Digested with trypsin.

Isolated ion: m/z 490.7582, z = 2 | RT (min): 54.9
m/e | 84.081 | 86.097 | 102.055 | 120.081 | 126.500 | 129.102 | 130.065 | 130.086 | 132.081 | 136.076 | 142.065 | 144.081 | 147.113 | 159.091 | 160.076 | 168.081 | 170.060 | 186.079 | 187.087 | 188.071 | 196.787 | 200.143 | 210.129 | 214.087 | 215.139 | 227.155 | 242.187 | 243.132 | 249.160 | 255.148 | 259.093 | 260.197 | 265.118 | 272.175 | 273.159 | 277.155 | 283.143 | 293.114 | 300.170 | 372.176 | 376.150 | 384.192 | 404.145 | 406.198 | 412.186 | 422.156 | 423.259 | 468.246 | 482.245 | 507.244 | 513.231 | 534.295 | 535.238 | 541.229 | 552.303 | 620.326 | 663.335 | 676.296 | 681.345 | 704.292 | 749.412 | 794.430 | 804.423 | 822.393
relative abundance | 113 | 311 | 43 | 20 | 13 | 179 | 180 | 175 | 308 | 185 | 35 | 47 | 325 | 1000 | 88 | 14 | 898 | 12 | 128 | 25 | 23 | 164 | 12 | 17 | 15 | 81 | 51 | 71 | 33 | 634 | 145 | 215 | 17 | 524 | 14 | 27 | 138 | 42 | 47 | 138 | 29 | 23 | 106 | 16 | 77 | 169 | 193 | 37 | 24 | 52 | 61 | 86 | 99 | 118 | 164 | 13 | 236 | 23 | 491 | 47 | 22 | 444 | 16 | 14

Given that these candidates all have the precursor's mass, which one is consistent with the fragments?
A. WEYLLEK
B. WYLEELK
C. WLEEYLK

Answer C: WLEEYLK. How many b and y ions match? 2 for A, 3 for B and 7 for C.

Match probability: 99%
Assigned peaks:
ion	m/z
y1+	147.113
y2+	260.197
y3+	423.259
y4+	552.303
y5+	681.345
y6+	794.430
b2+	300.170
y1-H2O+	129.102
y1-NH3+	130.086
y2-H2O+	242.187
y4-H2O+	534.295
y5-H2O+	663.335
a2+	272.175
precursor-NH3++	482.245
int(LE-CO)	215.139
int(LE)	243.132
int(YL-CO)	249.160
int(EE)	259.093
int(EY-CO)	265.118
int(YL)	277.155
int(EY)	293.114
int(LEE)	372.176
int(EEY-H2O)	404.145
int(EYL)	406.198
int(EEY)	422.156
int(LEEY)	535.238
K-NH3 immonium	84.081
L/I immonium	86.097
E immonium	102.055
Y immonium	136.076
W immonium	159.091